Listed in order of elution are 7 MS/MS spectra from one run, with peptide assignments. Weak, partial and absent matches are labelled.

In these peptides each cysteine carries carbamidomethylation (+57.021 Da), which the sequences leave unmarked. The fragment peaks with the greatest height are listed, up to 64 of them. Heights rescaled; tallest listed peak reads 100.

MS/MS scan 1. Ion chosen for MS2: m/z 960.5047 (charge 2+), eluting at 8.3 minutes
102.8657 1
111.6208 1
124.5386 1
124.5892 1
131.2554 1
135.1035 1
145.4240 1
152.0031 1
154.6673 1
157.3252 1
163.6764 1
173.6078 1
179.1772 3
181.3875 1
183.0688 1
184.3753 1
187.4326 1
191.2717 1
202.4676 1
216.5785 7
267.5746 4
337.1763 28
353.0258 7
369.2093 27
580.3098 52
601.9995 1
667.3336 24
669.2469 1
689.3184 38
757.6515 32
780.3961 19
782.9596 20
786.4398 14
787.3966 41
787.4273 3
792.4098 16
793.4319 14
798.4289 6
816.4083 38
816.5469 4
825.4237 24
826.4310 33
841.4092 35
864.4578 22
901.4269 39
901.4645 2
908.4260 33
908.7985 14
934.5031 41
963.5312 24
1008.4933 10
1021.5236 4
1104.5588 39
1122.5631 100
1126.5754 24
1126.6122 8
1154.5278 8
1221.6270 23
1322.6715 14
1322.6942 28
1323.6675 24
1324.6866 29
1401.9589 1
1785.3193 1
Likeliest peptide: VTAPASATVTSAAGTSATISR
Estimated confidence: 90%
Could also be: none
Fragment annotation: 369.2093 [b_4]; 580.3098 [b_7-18]; 792.4098 [y_8]; 798.4289 [b_9]; 816.4083 [y_18-17^2]; 934.5031 [y_10]; 1021.5236 [y_11]; 1104.5588 [y_12-18]; 1122.5631 [y_12]; 1221.6270 [y_13]; 1322.6942 [y_14]

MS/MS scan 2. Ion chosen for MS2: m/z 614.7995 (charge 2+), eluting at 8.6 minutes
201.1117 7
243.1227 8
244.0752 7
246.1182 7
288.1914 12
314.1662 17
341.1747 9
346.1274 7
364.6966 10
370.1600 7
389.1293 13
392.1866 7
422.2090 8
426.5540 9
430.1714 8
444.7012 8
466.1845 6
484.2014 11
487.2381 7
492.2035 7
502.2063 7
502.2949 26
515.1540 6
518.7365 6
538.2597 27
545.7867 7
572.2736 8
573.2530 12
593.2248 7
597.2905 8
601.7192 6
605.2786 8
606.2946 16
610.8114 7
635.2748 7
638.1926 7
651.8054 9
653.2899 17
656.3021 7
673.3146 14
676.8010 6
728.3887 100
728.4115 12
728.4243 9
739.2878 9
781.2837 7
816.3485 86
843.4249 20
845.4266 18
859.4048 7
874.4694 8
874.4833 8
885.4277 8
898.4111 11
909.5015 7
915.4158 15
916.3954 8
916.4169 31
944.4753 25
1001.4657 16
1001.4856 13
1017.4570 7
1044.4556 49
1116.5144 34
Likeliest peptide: ALEVYDEAYR
Estimated confidence: 90%
Could also be: none
Fragment annotation: 314.1662 [b_3]; 392.1866 [y_3-17]; 538.2597 [y_4]; 635.2748 [y_5-18]; 653.2899 [y_5]; 673.3146 [b_6-18]; 816.3485 [y_6]; 915.4158 [y_7]; 1044.4556 [y_8]

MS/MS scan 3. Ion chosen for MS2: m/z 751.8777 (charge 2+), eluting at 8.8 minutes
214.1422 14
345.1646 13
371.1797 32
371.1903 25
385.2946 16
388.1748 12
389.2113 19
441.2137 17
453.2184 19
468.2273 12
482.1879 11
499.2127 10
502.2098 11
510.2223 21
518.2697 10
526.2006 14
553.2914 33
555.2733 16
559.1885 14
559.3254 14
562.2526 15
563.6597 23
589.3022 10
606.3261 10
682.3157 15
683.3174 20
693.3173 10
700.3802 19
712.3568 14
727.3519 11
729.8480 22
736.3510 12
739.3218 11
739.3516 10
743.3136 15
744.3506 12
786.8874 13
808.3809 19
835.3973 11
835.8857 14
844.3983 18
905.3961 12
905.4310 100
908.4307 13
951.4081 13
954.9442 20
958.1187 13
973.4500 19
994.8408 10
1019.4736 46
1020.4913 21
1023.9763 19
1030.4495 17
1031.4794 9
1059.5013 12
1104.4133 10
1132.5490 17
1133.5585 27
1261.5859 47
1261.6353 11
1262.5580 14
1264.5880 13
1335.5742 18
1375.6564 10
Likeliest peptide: unknown

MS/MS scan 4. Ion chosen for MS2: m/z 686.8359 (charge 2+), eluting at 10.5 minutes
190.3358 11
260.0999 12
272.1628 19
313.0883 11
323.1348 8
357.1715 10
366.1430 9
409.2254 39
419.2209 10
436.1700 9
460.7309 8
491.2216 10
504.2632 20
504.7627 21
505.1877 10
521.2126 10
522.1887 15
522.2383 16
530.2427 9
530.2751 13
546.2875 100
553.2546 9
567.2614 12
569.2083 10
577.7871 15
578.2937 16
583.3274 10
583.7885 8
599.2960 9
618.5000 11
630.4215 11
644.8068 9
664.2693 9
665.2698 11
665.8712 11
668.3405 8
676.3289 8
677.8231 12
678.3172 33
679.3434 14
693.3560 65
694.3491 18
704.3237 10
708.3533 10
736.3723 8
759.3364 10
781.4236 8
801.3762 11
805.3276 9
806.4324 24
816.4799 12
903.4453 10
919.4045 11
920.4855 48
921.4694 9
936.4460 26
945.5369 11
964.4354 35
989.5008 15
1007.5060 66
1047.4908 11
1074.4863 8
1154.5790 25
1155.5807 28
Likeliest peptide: SMFSNLFHHPR
Estimated confidence: 99%
Could also be: none
Fragment annotation: 366.1430 [b_3]; 409.2254 [y_3]; 504.2632 [y_8^2]; 504.7627 [y_8^2+i]; 546.2875 [y_4]; 577.7871 [y_9^2]; 578.2937 [y_9^2+i]; 676.3289 [y_5-17]; 677.8231 [prec-18^2]; 678.3172 [prec-17^2]; 693.3560 [y_5]; 806.4324 [y_6]; 903.4453 [y_7-17]; 920.4855 [y_7]; 964.4354 [b_8]; 989.5008 [y_8-18]; 1007.5060 [y_8]; 1154.5790 [y_9]; 1155.5807 [y_9+i]

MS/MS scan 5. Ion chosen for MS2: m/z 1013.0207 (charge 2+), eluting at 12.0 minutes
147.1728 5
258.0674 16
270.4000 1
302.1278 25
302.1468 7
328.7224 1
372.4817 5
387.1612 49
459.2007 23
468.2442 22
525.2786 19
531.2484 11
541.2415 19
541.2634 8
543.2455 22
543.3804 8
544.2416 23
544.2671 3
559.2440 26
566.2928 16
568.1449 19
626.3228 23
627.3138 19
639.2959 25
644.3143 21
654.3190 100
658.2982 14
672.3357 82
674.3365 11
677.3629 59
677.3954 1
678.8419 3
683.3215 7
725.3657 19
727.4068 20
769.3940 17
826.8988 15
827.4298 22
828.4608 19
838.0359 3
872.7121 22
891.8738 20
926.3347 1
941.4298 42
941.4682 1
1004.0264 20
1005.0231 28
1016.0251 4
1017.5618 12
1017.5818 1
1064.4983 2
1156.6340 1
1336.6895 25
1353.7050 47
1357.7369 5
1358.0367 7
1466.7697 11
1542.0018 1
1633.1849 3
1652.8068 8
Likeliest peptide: AWEATLPPLNDSVQAEKR
Estimated confidence: 60%
Could also be: none
Fragment annotation: 387.1612 [b_3]; 541.2415 [b_5-18]; 559.2440 [b_5]; 654.3190 [b_6-18]; 672.3357 [b_6]; 677.3629 [y_12^2]; 769.3940 [b_7]; 1004.0264 [prec-18^2]; 1336.6895 [y_12-17]; 1353.7050 [y_12]; 1466.7697 [y_13]

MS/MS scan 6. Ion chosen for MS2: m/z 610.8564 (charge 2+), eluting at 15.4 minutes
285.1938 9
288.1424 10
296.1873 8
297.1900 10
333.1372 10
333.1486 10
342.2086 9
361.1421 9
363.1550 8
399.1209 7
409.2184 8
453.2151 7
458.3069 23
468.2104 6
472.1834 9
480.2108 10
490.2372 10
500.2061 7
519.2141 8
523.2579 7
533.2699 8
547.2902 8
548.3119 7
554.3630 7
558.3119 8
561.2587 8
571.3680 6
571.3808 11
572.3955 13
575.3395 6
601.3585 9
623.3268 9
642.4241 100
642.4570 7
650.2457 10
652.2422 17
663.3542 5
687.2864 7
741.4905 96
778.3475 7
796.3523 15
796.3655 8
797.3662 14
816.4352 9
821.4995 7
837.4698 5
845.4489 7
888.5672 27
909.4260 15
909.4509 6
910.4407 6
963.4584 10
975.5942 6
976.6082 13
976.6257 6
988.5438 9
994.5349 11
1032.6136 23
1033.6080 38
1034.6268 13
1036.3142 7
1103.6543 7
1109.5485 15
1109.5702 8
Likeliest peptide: TSGSFVALVLAR
Estimated confidence: 99%
Could also be: none
Fragment annotation: 333.1372 [b_4]; 342.2086 [y_3-17]; 458.3069 [y_4]; 480.2108 [b_5]; 554.3630 [y_5-17]; 561.2587 [b_6-18]; 571.3808 [y_5]; 642.4241 [y_6]; 741.4905 [y_7]; 888.5672 [y_8]; 975.5942 [y_9]; 1032.6136 [y_10]

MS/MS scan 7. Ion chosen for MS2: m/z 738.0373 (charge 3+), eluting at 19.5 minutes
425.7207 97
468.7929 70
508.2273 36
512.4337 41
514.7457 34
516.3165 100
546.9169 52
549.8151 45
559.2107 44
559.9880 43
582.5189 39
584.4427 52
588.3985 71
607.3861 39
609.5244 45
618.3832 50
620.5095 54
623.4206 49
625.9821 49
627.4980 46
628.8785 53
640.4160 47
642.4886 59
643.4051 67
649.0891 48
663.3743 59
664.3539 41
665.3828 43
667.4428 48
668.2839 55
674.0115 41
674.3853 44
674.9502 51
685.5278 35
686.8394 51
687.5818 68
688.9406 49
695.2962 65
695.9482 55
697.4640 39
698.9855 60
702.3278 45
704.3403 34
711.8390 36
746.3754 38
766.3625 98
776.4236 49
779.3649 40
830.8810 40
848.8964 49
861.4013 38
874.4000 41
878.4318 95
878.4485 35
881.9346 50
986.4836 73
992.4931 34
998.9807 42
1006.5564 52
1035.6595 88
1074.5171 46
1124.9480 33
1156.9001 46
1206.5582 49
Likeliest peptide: unknown

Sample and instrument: The analysed material came from Mus musculus. Experimental condition: method: nanoLC-MS/MS, timsTOF Pro. The proteins were cleaved with trypsin.